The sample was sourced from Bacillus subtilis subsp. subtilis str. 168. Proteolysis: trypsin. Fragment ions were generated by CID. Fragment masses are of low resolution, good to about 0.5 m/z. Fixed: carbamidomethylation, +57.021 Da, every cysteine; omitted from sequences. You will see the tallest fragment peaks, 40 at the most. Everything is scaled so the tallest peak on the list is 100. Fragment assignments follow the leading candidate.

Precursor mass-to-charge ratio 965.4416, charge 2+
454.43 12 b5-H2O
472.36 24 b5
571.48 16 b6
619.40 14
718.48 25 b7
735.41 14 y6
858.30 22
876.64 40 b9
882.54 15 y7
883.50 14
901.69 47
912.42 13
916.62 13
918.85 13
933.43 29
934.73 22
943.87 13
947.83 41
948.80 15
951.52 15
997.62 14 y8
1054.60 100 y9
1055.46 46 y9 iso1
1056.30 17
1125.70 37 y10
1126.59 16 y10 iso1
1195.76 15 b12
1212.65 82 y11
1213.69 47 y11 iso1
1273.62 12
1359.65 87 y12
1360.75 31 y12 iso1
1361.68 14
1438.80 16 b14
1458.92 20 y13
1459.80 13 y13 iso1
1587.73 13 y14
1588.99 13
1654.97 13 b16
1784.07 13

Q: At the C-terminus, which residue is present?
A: K (lysine).

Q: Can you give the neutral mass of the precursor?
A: 1928.869 Da, calculated as (m/z − 1.00728) × 2.

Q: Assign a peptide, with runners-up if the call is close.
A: VSGVEVFSAGDFNESEEK (99%)

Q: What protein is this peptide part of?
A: Nitrite reductase [NAD(P)H] (nasD, P42435), residues 322 to 339.

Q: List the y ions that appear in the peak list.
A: y6, y7, y8, y9, y10, y11, y12, y13 and y14.